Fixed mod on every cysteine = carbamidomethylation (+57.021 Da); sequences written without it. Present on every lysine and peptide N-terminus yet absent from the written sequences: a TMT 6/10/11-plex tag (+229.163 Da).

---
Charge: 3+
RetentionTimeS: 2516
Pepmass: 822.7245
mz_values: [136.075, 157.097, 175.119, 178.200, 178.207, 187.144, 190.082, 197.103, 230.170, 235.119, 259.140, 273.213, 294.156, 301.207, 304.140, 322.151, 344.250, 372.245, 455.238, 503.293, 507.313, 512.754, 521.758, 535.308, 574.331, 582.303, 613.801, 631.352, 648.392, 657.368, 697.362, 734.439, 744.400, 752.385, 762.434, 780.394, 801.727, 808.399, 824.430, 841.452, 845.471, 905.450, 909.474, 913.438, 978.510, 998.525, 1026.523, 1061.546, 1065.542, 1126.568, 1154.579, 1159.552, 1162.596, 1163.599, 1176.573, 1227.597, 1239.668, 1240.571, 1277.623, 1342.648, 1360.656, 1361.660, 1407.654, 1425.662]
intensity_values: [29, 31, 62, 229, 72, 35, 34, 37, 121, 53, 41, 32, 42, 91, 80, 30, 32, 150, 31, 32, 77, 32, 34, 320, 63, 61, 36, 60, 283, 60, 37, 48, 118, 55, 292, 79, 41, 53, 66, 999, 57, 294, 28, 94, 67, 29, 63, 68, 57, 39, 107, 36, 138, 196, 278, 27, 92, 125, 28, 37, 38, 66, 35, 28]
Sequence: AAYLNM[Oxidation]SEDPSHPSM[Oxidation]ALNTR
Confidence in the match: secure
Mods: oxidation on M6 and oxidation on M15 | Mass error: -0.1 ppm | Bond coverage: 13 of 19 | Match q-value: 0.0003 | Protein match: Chromodomain-helicase-DNA-binding protein 4 (Chd4, Q6PDQ2) | Species: Mus musculus | Precursor neutral mass: 2465.152 Da
Labelled peaks: y1 175.119 | y4 503.293 | y5 574.331 | y7 808.399 | y8 905.450 | y9^2 521.758 | y11^2 613.801 | b1 301.207 | b2 372.245 | b3 535.308 | b4 648.392 | b5 762.434 | b6 909.474 | b9 1240.571 | y2-NH3 259.140 | y6-CH4SO 657.368 | y7-CH4SO 744.400 | y8-CH4SO 841.452 | y9-CH4SO 978.510 | y9-H2O^2 512.754 | y10-CH4SO 1065.542 | y11-CH4SO 1162.596 | y12-CH4SO 1277.623 | b6-CH4SO 845.471 | b8-CH4SO 1061.546 | b9-CH4SO 1176.573 | b11-CH4SO 1360.656 | a1 273.213 | a2 344.250 | a3 507.313 | a5 734.439 | internal PSH-H2O 304.140 | internal PSH 322.151 | immonium Y 136.075 | cleaved tag 230.170 | y11-CH4SO M+1 1163.599

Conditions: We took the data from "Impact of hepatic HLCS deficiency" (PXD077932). This one is from Mus musculus. The sample: run type: fraction series; material: liver; genotype: Hlcs floxed; time: 24 h fasted; tmt mix: eGFP-injected control and iCre-injected Hlcs liver knockout; fraction: 16. Proteolytic enzyme: trypsin. The instrument in this experiment was Orbitrap Fusion Lumos; ions were fragmented by HCD.